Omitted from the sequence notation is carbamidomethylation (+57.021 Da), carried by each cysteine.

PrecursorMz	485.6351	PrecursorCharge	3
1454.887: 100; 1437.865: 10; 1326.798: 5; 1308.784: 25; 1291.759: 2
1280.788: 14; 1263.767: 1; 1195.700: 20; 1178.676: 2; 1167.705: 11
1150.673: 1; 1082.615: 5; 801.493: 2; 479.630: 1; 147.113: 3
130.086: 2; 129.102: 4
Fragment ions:
129.10: y1-H2O+
130.09: y1-NH3+
147.11: y1+
479.63: p-H2O+++
801.49: y7+
1082.62: b10+
1167.71: a11+
1178.68: b11-NH3+
1195.70: b11+
1280.79: y12-H2O+
1291.76: b12-NH3+
1308.78: b12+
1454.89: p+
Plausible peptides: {"RLKGAQTGRNLLK": 0.90}
Modified residues: none | Mass error: -0.5 ppm | Matched intensity: 92% | Cleavages seen: 4 of 12 | Protein match: V-type proton ATPase subunit D (ATP6V1D, Q9Y5K8) | Location: 22-34 | Protein's organism: Homo sapiens | Precursor neutral mass: 1453.883 Da | Residues whose order the peaks leave open: R1-Q6, T7-N10

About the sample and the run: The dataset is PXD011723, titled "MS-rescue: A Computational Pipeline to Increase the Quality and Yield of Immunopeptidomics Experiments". The sample was obtained from Homo sapiens. These peptides were analyzed without prior protease digestion. Instrument used: Orbitrap Fusion Lumos.